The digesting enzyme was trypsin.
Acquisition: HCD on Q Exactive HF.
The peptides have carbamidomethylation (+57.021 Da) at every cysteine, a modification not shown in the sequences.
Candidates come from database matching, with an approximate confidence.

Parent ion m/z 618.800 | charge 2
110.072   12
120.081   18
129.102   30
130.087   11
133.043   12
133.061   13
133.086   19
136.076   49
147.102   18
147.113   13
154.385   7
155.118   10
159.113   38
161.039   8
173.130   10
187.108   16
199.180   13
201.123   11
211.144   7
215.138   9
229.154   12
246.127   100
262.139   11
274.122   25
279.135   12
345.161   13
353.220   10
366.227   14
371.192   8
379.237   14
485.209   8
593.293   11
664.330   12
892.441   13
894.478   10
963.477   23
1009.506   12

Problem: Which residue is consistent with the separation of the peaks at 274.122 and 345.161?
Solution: The gap is 71.039, which matches alanine (A), residue mass 71.037.

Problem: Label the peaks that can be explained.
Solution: 147.11: y1, 262.14: y2, 593.29: y5, 664.33: y6, 892.44: y8, 963.48: y9, 274.12: b2, 345.16: b3, 129.10: y1-18, 130.09: y1-17, 133.04: a1, 246.13: a2, 371.19: ADLA internal

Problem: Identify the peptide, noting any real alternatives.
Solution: CLADLASLMDK
Reliability: 99%